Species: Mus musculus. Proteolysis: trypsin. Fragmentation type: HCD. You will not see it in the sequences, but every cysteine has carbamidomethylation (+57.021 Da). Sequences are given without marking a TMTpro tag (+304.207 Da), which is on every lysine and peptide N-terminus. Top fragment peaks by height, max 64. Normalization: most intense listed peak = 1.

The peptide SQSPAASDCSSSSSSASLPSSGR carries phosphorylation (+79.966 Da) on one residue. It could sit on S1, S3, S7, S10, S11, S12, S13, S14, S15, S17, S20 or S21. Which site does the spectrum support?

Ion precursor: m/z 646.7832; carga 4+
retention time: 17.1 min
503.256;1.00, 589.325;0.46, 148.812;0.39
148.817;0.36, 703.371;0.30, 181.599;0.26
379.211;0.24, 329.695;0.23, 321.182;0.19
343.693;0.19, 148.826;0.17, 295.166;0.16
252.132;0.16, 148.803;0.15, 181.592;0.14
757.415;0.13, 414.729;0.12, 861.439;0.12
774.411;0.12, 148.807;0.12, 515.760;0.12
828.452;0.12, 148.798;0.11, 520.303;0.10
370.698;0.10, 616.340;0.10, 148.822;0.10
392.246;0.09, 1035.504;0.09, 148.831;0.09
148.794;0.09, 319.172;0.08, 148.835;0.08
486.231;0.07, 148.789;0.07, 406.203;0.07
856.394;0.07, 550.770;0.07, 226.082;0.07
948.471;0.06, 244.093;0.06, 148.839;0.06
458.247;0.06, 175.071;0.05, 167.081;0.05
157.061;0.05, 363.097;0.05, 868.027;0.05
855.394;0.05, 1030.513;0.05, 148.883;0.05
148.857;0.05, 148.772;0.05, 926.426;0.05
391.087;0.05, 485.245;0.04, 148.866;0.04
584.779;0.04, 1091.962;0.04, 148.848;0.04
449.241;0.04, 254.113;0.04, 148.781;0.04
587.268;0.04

Supporting ion data: b1+ at 392.246 and b2+ at 520.303. Fit: S3, not S1. The ion evidence from b5+ at 855.394 and b6+ at 926.426 matches a modified S3 and not a modification on S7. For b5+ at 855.394 and b6+ at 926.426, S3 gives a match and placement on S10 gives none. The position is S3, as in SQS(+79.97)PAASDCSSSSSSASLPSSGR.

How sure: 99%
What each peak is:
y5+: 503.256
b3-H3PO4+: 589.325
y7+: 703.371
y5++: 252.132
b5-H3PO4+: 757.415
y9+: 861.439
y8+: 774.411
b6-H3PO4+: 828.452
b2+: 520.303
y6+: 616.340
b1+: 392.246
y11+: 1035.504
y3+: 319.172
y5-NH3+: 486.231
y4+: 406.203
y10+: 948.471
internal SS: 175.071
internal SS-H2O: 157.061
internal SDC: 363.097
b5+: 855.394
b8-H3PO4+: 1030.513
b6+: 926.426
y5-H2O+: 485.245